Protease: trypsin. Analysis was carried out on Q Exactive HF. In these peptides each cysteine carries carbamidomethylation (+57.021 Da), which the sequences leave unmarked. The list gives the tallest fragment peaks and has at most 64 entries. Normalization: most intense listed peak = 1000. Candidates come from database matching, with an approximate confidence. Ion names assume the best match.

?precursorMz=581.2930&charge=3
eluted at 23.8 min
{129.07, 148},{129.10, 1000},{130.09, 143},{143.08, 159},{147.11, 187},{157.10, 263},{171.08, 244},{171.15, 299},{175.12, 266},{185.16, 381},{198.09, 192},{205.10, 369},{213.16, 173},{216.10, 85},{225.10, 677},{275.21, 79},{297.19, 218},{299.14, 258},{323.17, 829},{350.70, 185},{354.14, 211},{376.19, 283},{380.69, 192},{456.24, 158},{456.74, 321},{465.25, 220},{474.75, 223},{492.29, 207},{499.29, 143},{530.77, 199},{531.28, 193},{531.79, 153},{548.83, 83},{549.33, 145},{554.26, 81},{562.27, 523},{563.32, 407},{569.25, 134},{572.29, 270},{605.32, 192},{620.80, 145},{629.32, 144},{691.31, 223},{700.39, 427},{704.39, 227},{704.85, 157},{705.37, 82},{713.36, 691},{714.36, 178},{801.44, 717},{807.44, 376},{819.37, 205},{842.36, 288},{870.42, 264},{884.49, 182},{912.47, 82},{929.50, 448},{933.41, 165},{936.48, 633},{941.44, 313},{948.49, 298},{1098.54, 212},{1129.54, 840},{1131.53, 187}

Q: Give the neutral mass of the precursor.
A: The calculation (m/z − 1.00728) × 3 returns 1740.857 Da.

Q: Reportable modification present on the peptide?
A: Nope.

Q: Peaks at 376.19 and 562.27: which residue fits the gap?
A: Measured gap 186.08 versus residue mass 186.08: a match to tryptophan (W).

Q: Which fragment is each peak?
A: 175.12 y1+ +R | 376.19 y3+ +SN | 562.27 y4+ +W | 691.31 y5+ +E | 819.37 y6+ +Q | 933.41 y7+ +N | 1129.54 y9+ +PV | 629.32 y10++ +K | 713.36 y12++ +PA | 129.07 b2+ +AG | 216.10 b3+ +S | 620.80 y10-NH3++ | 704.85 y12-NH3++ | 198.09 b3-H2O+ | 299.14 b4-H2O+ | 297.19 int(PAK)

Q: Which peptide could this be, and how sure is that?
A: AGSTPAKPVNQEWSNR (99%)

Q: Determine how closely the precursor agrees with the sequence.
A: The expected m/z is 581.2921, making the error +1.6 ppm.

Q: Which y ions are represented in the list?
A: y1, y3, y4, y5, y6, y7, y9, y10 and y12.

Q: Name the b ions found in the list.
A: b2 and b3.